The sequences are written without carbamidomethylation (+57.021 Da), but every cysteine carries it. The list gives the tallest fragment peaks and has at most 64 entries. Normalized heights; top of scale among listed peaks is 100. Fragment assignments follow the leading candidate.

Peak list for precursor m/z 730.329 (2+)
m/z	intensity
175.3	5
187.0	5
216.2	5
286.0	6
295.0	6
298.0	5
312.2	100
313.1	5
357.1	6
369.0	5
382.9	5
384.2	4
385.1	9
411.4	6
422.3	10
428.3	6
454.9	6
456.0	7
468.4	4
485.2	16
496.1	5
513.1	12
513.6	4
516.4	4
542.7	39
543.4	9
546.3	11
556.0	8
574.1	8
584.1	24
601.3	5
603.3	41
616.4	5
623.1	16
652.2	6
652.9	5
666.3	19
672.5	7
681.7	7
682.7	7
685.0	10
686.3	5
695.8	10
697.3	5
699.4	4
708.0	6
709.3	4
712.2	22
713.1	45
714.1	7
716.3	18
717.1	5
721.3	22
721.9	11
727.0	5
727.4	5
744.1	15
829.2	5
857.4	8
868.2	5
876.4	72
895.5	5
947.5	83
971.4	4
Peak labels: y5 at 546.3 | y6 +G at 603.3 | y7 +I at 716.3 | y8 +C at 876.4 | y9 +A at 947.5 | y10(2+) +H at 542.7 | y11(2+) +C at 623.1 | y12(2+) +S at 666.3 | b3 +GAS at 216.2 | b5 +CH at 513.1 | b6 +A at 584.1 | b7 +C at 744.1 | b8 +I at 857.4 | b10 +GG at 971.4 | y7-17 at 699.4 | a5 at 485.2 | precursor-18(2+) at 721.3
Candidate: GASCHACIGGTNVR
Estimated confidence: firm
Mods: only the fixed ones; Chemical formula: C56H94N22O20S2; Monoisotopic mass: 1458.6456 Da; Explained intensity: 49%; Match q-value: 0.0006; From protein: Eukaryotic initiation factor 4A-I (Eif4a1, P60843); Position in protein: 128-141; Protein's organism: Mus musculus; Neutral mass: 1458.643 Da; Peptide ends: one end was not made by the enzyme; Residues the ladder does not order: G1-A2, T11-R14

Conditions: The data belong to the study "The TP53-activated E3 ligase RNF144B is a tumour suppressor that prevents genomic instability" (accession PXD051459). The origin of the sample is Mus musculus. Conditions of this sample: material: oncogene-expressing (E1A, HRas G12V) mouse embryonic fibroblasts; genotype: control shRNA (Renilla); medium: DMEM with 10% FBS. Peptides were produced with trypsin as the protease. Fragmentation by HCD; spectra measured on Orbitrap Eclipse. Expect fragment mass errors of up to 0.5 m/z.